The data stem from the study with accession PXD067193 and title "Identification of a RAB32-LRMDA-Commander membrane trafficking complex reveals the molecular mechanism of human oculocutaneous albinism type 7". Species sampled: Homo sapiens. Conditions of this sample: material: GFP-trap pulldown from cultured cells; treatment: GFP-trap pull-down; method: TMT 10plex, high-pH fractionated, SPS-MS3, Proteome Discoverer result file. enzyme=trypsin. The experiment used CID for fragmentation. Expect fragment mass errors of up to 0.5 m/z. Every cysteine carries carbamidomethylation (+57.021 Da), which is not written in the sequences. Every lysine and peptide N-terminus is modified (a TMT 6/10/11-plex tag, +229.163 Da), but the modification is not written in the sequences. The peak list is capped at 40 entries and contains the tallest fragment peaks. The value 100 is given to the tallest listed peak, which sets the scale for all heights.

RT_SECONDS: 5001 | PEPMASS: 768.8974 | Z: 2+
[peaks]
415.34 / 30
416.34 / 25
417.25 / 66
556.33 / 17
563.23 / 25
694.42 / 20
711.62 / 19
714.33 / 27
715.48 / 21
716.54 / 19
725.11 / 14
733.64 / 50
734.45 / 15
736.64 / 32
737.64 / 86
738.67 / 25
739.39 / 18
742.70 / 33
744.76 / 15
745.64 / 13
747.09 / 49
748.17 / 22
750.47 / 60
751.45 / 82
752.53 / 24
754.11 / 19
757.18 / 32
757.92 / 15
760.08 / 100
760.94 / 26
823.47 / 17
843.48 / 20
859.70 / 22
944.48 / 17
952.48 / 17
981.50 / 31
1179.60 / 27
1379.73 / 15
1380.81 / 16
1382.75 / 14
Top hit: QNLEETMSSLR - high, 99%
Chemical formula: C60[13C]4H110N17[15N]O23S | Matched intensity: 21% | Bonds covered: 5 of 10 | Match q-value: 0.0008 | Neutral mass: 1535.780 Da | Order taken from the database: N2-L3, M7-R11
Peak annotations: 694.42 [y6], 714.33 [b4], 760.08 [precursor-H2O 2+], 823.47 [y7], 843.48 [b5], 944.48 [b6], 952.48 [y8], 1179.60 [y10]